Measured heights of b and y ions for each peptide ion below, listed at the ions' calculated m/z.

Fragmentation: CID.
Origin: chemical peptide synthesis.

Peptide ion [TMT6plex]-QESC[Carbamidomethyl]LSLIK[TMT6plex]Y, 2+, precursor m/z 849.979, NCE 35
358.229(10%) = b1
487.271(15%) = b2
539.339(31%) = y2
574.303(6%) = b3
606.847(1%) = y8²⁺
652.423(20%) = y3
671.368(4%) = y9²⁺
734.334(14%) = b4
759.442(100%) = b9²⁺
765.507(9%) = y4
852.539(2%) = y5
934.450(13%) = b6
965.623(8%) = y6
1047.534(16%) = b7
1125.654(6%) = y7
1160.618(27%) = b8
1212.686(20%) = y8
1341.729(12%) = y9

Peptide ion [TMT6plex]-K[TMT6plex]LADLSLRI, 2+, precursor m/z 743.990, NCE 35
443.792(11%) = b4²⁺
488.319(21%) = y4
500.334(4%) = b5²⁺
543.850(9%) = b6²⁺
587.428(9%) = b1
600.392(7%) = b7²⁺
601.403(84%) = y5
678.442(16%) = b8²⁺
700.512(5%) = b2
716.430(4%) = y6
771.549(4%) = b3
787.467(4%) = y7
886.576(100%) = b4
900.551(7%) = y8
999.660(2%) = b5
1086.692(2%) = b6
1199.776(4%) = b7

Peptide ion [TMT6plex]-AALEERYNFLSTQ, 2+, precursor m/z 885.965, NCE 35
248.124(1%) = y2
301.207(12%) = b1
335.156(2%) = y3
372.244(9%) = b2
450.261(3%) = b6²⁺
485.328(12%) = b3
514.762(7%) = y8²⁺
579.283(14%) = y9²⁺
588.814(13%) = b8²⁺
595.309(3%) = y5
614.371(25%) = b4
643.804(6%) = y10²⁺
662.348(29%) = b9²⁺
700.346(13%) = y11²⁺
709.352(6%) = y6
718.890(58%) = b10²⁺
735.865(2%) = y12²⁺
743.414(15%) = b5
762.406(49%) = b11²⁺
812.930(100%) = b12²⁺
899.515(6%) = b6
1028.516(17%) = y8
1062.578(4%) = b7
1157.559(25%) = y9
1176.621(6%) = b8
1286.601(8%) = y10
1323.689(6%) = b9
1399.685(7%) = y11
1436.774(13%) = b10
1470.722(11%) = y12
1523.806(8%) = b11
1624.853(4%) = b12

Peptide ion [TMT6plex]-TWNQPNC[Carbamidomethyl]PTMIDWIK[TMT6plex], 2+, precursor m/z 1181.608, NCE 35
376.276(30%) = y1
489.360(15%) = y2
517.297(9%) = b2
568.323(2%) = y7²⁺
616.849(1%) = y8²⁺
631.340(22%) = b3
675.439(100%) = y3
753.886(4%) = y10²⁺
759.399(62%) = b4
790.466(27%) = y4
802.412(8%) = y11²⁺
856.451(8%) = b5
866.442(3%) = y12²⁺
903.550(22%) = y5
923.463(4%) = y13²⁺
970.494(19%) = b6
1016.503(8%) = y14²⁺
1034.591(13%) = y6
1130.525(47%) = b7
1135.638(15%) = y7
1227.578(1%) = b8
1232.691(43%) = y8
1328.625(9%) = b9
1392.722(10%) = y9
1459.666(10%) = b10
1506.765(6%) = y10
1572.750(15%) = b11
1603.817(87%) = y11
1687.777(54%) = b12
1731.876(3%) = y12
1845.919(8%) = y13
1873.856(7%) = b13
1986.940(14%) = b14

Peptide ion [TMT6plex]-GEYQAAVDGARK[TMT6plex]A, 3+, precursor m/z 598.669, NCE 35
287.192(1%) = b1
366.240(100%) = y5²⁺
416.234(8%) = b2
423.753(1%) = y6²⁺
447.313(11%) = y2
473.288(2%) = y7²⁺
508.806(2%) = y8²⁺
544.325(2%) = y9²⁺
579.298(7%) = b3
674.451(4%) = y4
689.886(15%) = y11²⁺
707.356(9%) = b4
731.473(6%) = y5
754.407(3%) = y12²⁺
778.393(7%) = b5
846.500(2%) = y6
849.430(10%) = b6
945.568(1%) = y7
948.499(4%) = b7
1063.526(45%) = b8

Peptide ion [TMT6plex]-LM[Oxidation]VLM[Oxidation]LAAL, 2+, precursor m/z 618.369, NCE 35
589.358(20%) = b3
702.442(40%) = b4
849.478(100%) = b5
962.562(40%) = b6
1033.599(60%) = b7

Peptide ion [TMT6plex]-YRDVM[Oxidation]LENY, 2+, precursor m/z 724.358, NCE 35
576.800(71%) = b7²⁺
633.821(100%) = b8²⁺
664.362(86%) = b3
784.355(14%) = y6

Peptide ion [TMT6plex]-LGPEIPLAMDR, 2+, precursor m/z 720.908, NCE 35
290.146(1%) = y2
343.254(36%) = b1
400.276(26%) = b2
421.186(3%) = y3
472.747(1%) = y8²⁺
492.223(4%) = y4
497.328(2%) = b3
605.308(3%) = y5
626.371(65%) = b4
702.360(49%) = y6
739.455(55%) = b5
815.444(41%) = y7
836.508(3%) = b6
944.487(2%) = y8
949.592(16%) = b7
1020.629(16%) = b8
1041.540(35%) = y9
1098.561(100%) = y10
1151.670(7%) = b9
1266.697(64%) = b10

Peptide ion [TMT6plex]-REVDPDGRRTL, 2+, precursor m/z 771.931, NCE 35
602.373(4%) = y5
614.382(1%) = b3
655.860(5%) = b9²⁺
706.384(4%) = b10²⁺
729.409(100%) = b4
814.453(58%) = y7
941.489(6%) = b6

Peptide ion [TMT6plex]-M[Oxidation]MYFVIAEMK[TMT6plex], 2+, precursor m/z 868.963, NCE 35
376.276(45%) = y1
377.206(24%) = b1
460.278(2%) = y6²⁺
507.316(88%) = y2
508.246(42%) = b2
533.812(1%) = y7²⁺
636.359(44%) = y3
671.309(27%) = b3
707.396(100%) = y4
818.378(33%) = b4
820.480(97%) = y5
917.446(40%) = b5
919.548(60%) = y6
1030.530(35%) = b6
1066.617(63%) = y7
1101.567(17%) = b7
1229.680(36%) = y8
1230.610(55%) = b8
1360.721(27%) = y9
1361.651(37%) = b9

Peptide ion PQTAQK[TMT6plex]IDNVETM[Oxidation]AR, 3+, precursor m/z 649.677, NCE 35
226.119(10%) = b2
247.623(1%) = y4²⁺
327.166(7%) = b3
393.191(4%) = y3
398.203(4%) = b4
418.700(1%) = y7²⁺
442.264(8%) = b6²⁺
476.214(4%) = y8²⁺
494.239(6%) = y4
498.806(21%) = b7²⁺
526.262(5%) = b5
532.756(2%) = y9²⁺
556.319(42%) = b8²⁺
613.341(5%) = b9²⁺
623.282(51%) = y5
662.875(3%) = b10²⁺
711.385(21%) = y10²⁺
722.350(9%) = y6
727.396(4%) = b11²⁺
775.414(19%) = y11²⁺
777.920(1%) = b12²⁺
810.932(36%) = y12²⁺
836.393(32%) = y7
851.438(3%) = b13²⁺
861.456(100%) = y13²⁺
883.520(4%) = b6
886.956(10%) = b14²⁺
925.486(7%) = y14²⁺
951.420(22%) = y8
996.604(2%) = b7
1064.504(7%) = y9

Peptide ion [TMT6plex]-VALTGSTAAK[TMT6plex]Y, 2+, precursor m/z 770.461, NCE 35
329.239(31%) = b1
400.276(35%) = b2
513.360(30%) = b3
514.285(24%) = y8²⁺
539.339(13%) = y2
570.827(6%) = y9²⁺
610.376(20%) = y3
614.407(21%) = b4
671.429(12%) = b5
679.924(100%) = b10²⁺
681.413(60%) = y4
758.461(7%) = b6
782.461(8%) = y5
859.509(4%) = b7
869.493(8%) = y6
926.514(20%) = y7
930.546(6%) = b8
1001.583(6%) = b9
1027.562(24%) = y8
1140.646(6%) = y9
1211.683(11%) = y10

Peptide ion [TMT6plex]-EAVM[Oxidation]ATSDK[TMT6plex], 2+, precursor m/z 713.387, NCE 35
359.213(29%) = b1
375.713(6%) = y5²⁺
376.276(100%) = y1
430.250(33%) = b2
491.303(8%) = y2
529.318(48%) = b3
578.335(20%) = y3
676.354(14%) = b4
679.382(22%) = y4
747.391(7%) = b5
750.419(26%) = y5
848.439(8%) = b6
897.455(17%) = y6
935.471(3%) = b7
996.523(8%) = y7
1050.497(50%) = b8
1067.560(12%) = y8